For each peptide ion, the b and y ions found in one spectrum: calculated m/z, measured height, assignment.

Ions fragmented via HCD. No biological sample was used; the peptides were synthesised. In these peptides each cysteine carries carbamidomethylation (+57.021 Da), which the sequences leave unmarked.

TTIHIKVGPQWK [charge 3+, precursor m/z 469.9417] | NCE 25
147.113 5 y1
203.103 26 b2
279.655 4 y4(2+)
308.166 3 y5(2+)
316.187 1 b3
333.192 5 y2
347.716 2 b6(2+)
357.700 4 y6(2+)
397.250 6 b7(2+)
421.748 6 y7(2+)
425.761 3 b8(2+)
453.246 7 b4
461.251 1 y3
478.290 15 y8(2+)
538.317 3 b10(2+)
546.819 70 y9(2+)
558.303 9 y4
566.330 6 b5
603.361 100 y10(2+)
615.325 22 y5
631.356 4 b11(2+)
653.885 38 y11(2+)
694.425 3 b6
714.393 15 y6
793.493 1 b7
842.488 8 y7
850.515 1 b8
955.572 7 y8
1092.631 1 y9

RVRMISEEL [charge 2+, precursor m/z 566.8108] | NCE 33
132.102 32 y1
256.177 3 b2
261.145 8 y2
272.163 8 b4(2+)
328.705 10 b5(2+)
372.221 11 b6(2+)
412.278 4 b3
436.742 64 b7(2+)
501.263 100 b8(2+)
872.477 5 b7
877.445 4 y7
976.513 14 y8

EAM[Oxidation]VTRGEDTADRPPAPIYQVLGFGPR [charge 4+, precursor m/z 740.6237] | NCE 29
175.119 4 y1
201.087 3 b2
272.172 4 y2
323.687 5 y6(2+)
329.193 16 y3
348.122 2 b3
373.221 3 y7(2+)
437.251 2 y8(2+)
476.262 16 y4
518.782 5 y9(2+)
533.283 100 y5
571.934 4 b16(3+)
604.284 2 b17(3+)
623.851 3 y11(2+)
641.979 4 b18(3+)
646.367 85 y6
696.334 4 b19(3+)
745.436 37 y7
772.043 3 b21(3+)
804.752 1 y22(3+)
838.435 7 y23(3+)
857.397 39 b16(2+)
871.458 9 y24(3+)
873.494 21 y8
920.469 10 y25(3+)
927.505 3 y17(2+)
962.465 49 b18(2+)
978.029 3 y18(2+)
1036.557 16 y9
1043.997 21 b19(2+)
1108.026 21 b20(2+)
1157.560 10 b21(2+)

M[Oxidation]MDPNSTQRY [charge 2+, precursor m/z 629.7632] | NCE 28
182.081 1 y1
279.083 33 b2
338.182 4 y2
384.685 1 y6(2+)
394.110 39 b3
433.212 14 y7(2+)
466.241 5 y3
490.725 4 y8(2+)
491.163 1 b4
539.226 4 b9(2+)
556.245 1 y9(2+)
567.289 7 y4
605.206 1 b5
654.321 9 y5
692.238 1 b6
768.363 5 y6
793.286 1 b7
865.416 100 y7
921.344 1 b8
980.443 31 y8
1077.445 1 b9
1111.484 5 y9

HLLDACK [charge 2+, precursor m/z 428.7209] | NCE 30
147.113 58 y1
247.107 2 y4(2+)
251.150 95 b2
307.143 59 y2
364.234 9 b3
378.181 65 y3
479.261 56 b4
493.208 35 y4
550.298 51 b5
606.292 99 y5
710.329 17 b6
719.376 100 y6

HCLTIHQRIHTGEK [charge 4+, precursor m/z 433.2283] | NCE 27
147.113 30 y1
217.616 3 y4(2+)
256.618 9 b4(2+)
276.155 2 y2
298.097 24 b2
333.177 8 y3
349.515 5 b8(3+)
369.200 56 y9(3+)
381.689 13 b6(2+)
387.210 3 b9(3+)
406.895 4 y10(3+)
411.181 12 b3
420.738 8 y7(2+)
432.896 46 b10(3+)
434.225 18 y4
445.719 4 b7(2+)
466.579 9 b11(3+)
478.272 14 y12(3+)
484.767 62 y8(2+)
485.586 25 b12(3+)
512.229 31 b4
523.769 8 b8(2+)
528.600 100 b13(3+)
531.616 43 y13(3+)
553.297 91 y9(2+)
571.283 5 y5
580.311 12 b9(2+)
609.839 17 y10(2+)
625.313 18 b5
648.841 12 b10(2+)
660.363 34 y11(2+)
716.905 3 y12(2+)
968.527 2 y8

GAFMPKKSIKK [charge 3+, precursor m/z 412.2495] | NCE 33
129.066 20 b2
147.113 31 y1
275.208 15 y2
276.134 13 b3
366.261 8 y6(2+)
388.292 4 y3
414.787 100 y7(2+)
475.324 20 y4
480.307 31 y8(2+)
553.841 18 y9(2+)
603.419 32 y5
731.514 22 y6
828.567 74 y7